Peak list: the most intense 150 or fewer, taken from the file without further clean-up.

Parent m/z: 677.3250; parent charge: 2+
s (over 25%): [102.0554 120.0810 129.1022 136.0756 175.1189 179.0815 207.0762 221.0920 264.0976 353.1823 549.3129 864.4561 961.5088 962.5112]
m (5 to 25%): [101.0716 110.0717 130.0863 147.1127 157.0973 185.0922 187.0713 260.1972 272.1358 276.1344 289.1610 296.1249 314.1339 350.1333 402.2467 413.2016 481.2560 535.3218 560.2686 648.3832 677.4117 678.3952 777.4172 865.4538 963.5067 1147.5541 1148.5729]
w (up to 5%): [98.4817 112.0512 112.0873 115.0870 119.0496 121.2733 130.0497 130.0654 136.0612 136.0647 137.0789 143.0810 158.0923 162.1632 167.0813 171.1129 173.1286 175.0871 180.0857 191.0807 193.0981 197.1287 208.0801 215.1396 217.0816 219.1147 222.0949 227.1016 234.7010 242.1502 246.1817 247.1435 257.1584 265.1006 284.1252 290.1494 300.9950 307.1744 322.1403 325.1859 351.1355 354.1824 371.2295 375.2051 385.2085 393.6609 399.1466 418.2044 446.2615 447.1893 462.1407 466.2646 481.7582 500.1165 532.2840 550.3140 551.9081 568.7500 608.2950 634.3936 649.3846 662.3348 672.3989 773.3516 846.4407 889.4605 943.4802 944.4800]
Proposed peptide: [Carbamyl]-YGEPSEVFINR
Reliability: 99%
Alternative assignments: none found
Mods: carbamylation on the N-terminus
Molecular formula: C60H88N16O20
Mass error: -0.5 ppm
Matched intensity: 66%
Cleavages seen: 10 of 10
Protein: Paraspeckle component 1 (PSPC1, Q8WXF1)
Taxon: Homo sapiens
Residues the ladder does not order: none
Peaks accounted for: 102.0554 -> E immonium | 112.0873 -> R-NH3 immonium | 120.0810 -> F immonium | 136.0756 -> Y immonium | 137.0789 -> Y immonium+i | 157.0973 -> int. PS-CO | 158.0923 -> y1-NH3 | 167.0813 -> int. PS-H2O | 175.1189 -> y1 | 179.0815 -> a1 | 180.0857 -> a1+i | 185.0922 -> int. PS | 187.0713 -> int. GE | 207.0762 -> b1 | 208.0801 -> b1+i | 217.0816 -> int. SE | 227.1016 -> int. EP | 247.1435 -> int. VF | 264.0976 -> b2 | 265.1006 -> b2+i | 272.1358 -> y2-NH3 | 284.1252 -> int. GEP | 289.1610 -> y2 | 296.1249 -> int. EPS-H2O | 314.1339 -> int. EPS | 375.2051 -> int. FIN | 402.2467 -> y3 | 413.2016 -> int. PSEV | 481.2560 -> y8²⁺ | 481.7582 -> y8²⁺+i | 532.2840 -> y4-NH3 | 549.3129 -> y4 | 550.3140 -> y4+i | 560.2686 -> int. PSEVF | 648.3832 -> y5 | 649.3846 -> y5+i | 777.4172 -> y6 | 846.4407 -> y7-H2O | 864.4561 -> y7 | 865.4538 -> y7+i | 944.4800 -> y8-NH3 | 961.5088 -> y8 | 962.5112 -> y8+i | 963.5067 -> y8+2i

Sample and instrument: This sample is of Homo sapiens origin. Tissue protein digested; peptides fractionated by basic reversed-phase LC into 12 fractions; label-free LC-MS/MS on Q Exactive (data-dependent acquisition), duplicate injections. Sample details: material: lung tissue; clinical group: lung squamous cell carcinoma tumor; method: label-free LC-MS/MS, Q Exactive, basic reversed-phase fractionation; fraction: bRPLC fraction 08. Enzyme: trypsin. Fragmentation: HCD.